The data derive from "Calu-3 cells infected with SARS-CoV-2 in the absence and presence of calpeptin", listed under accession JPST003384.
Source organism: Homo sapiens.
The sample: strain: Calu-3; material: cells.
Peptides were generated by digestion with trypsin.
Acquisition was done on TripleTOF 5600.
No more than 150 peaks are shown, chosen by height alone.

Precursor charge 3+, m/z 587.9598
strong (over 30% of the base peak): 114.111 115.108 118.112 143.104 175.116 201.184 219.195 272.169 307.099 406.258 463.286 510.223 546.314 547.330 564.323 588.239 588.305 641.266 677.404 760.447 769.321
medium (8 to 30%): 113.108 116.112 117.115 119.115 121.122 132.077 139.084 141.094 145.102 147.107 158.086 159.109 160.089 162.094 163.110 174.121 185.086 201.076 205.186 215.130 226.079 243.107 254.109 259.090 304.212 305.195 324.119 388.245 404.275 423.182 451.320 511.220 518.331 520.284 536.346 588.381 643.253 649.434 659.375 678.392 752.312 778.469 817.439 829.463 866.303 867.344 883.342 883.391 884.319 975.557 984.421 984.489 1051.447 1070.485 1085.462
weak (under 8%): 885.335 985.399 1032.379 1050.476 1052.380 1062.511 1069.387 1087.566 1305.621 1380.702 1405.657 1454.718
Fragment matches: 175.12 y1 +R, 324.12 y2 +C(mmts), 423.18 y3 +V, 510.22 y4 +S, 641.27 y5 +M, 769.32 y6 +Q, 883.34 y7 +N, 984.42 y8 +T, 1085.46 y9 +T, 406.26 b1 +(itraq8)-T, 463.29 b2 +G, 564.32 b3 +T, 677.40 b4 +L, 778.47 b5 +T, 546.31 b3-H2O, 760.45 b5-H2O, 975.56 b7-H2O, 536.35 a3, 113.11 reporter, 114.11 reporter, 115.11 reporter, 116.11 reporter, 117.12 reporter, 118.11 reporter, 119.12 reporter, 121.12 reporter
Candidate sequences:
1. (itraq8)-TGTLTTNQMSVC(mmts)R, 99%
Theoretical neutral mass: 1760.8526 Da
Explained intensity: 49%
Cleavages seen: 12 of 12
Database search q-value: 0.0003